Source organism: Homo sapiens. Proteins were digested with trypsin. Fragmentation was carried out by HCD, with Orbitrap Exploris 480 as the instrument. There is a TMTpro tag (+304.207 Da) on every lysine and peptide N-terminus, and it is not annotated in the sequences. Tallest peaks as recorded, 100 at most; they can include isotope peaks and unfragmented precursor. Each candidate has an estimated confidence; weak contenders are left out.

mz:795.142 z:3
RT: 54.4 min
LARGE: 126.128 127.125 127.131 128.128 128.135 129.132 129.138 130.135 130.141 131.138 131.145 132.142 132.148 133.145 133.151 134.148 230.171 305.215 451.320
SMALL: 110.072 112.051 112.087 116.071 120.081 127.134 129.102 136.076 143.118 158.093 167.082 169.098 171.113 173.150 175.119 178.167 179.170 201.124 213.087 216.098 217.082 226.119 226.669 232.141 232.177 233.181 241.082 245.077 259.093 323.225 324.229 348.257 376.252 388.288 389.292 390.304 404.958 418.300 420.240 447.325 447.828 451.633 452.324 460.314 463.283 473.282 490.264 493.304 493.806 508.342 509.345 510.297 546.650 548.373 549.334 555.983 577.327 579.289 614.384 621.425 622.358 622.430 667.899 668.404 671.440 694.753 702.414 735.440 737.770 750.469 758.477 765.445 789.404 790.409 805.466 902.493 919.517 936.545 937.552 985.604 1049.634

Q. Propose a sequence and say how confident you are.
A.
1. ASNPDLKLWEIGK - 0.99

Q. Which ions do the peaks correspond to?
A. 126.13 is reporter ion, 127.13 is reporter ion, 127.13 is reporter ion, 127.13 is reporter ion, 128.13 is reporter ion, 128.14 is reporter ion, 129.13 is reporter ion, 129.14 is reporter ion, 130.14 is reporter ion, 130.14 is reporter ion, 131.14 is reporter ion, 131.15 is reporter ion, 132.14 is reporter ion, 132.15 is reporter ion, 133.15 is reporter ion, 133.15 is reporter ion, 134.15 is reporter ion, 305.22 is tag ion, 348.26 is a1+, 376.25 is b1+, 451.32 is y1+, 452.32 is y1+ 13C, 463.28 is b2+, 508.34 is y2+, 509.35 is y2+ 13C, 549.33 is a3+, 577.33 is b3+, 621.43 is y3+, 622.43 is y3+ 13C, 667.90 is b7++, 668.40 is b7++ 13C, 750.47 is y4+, 758.48 is int PDLK, 789.40 is b5+, 790.41 is b5+ 13C, 902.49 is b6+, 919.52 is y5-NH3+, 936.55 is y5+, 937.55 is y5+ 13C, 1049.63 is y6+

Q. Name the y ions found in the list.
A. y1, y2, y3, y4, y5 and y6.

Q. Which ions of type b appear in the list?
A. b1, b2, b3, b5, b6 and b7.

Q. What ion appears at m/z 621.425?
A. The peak at m/z 621.425 belongs to y3+, i.e. the last 3 residues (IGK), charge 1+.